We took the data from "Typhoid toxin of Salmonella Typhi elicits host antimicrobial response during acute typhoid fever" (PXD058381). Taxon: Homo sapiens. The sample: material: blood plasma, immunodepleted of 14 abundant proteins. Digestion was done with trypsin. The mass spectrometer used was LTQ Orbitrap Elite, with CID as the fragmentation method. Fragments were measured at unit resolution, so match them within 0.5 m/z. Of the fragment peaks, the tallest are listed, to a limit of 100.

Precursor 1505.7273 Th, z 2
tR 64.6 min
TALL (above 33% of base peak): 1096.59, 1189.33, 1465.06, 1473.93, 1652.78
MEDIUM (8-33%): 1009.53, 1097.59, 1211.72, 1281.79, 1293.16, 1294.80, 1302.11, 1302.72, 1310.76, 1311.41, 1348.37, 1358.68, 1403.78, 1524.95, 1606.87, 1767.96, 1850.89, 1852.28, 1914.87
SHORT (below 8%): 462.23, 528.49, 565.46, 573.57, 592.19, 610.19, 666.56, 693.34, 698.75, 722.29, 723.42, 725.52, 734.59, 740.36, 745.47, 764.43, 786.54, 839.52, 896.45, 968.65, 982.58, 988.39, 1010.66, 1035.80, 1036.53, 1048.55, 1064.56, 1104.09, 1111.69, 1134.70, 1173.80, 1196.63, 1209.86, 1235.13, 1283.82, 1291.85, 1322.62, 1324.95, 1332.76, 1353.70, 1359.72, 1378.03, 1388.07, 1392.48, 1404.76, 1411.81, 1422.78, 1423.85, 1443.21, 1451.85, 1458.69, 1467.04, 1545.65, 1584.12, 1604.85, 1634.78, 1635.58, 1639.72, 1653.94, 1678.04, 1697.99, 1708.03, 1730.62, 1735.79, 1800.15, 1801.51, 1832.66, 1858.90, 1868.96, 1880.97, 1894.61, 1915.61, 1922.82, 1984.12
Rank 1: GM(+15.99)ADQDGLKPTIDKPSEDSPPLEMLGPR (probable)
Mods: oxidation on M2; Formula: C127H208N34O46S2; Calculated monoisotopic mass: 3009.4423 Da; Precursor mass error: -0.8 ppm; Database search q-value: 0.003; Neutral mass: 3009.440 Da; Residues the ladder does not order: G1-M2, A3-D4, Q5-D6, G7-L8, K9-T11, P15-E17, P20-R28
Peak annotations: 1189.33 is y_22++ | 1096.59 is y_10 | 1652.78 is y_15 | 1097.59 is y_10 M+1 | 1310.76 is y_24++ | 1009.53 is y_9 | 1524.95 is y_14 | 1358.68 is b_13 | 1403.78 is y_26++ | 1914.87 is b_18 | 1767.96 is y_16 | 1211.72 is y_11 | 1010.66 is y_9 M+1 | 1458.69 is a_14 | 1634.78 is y_15-H2O | 1880.97 is y_17 | 1984.12 is b_19-H2O | 1322.62 is y_12-H2O | 1104.09 is y_20++ | 1359.72 is b_13 M+1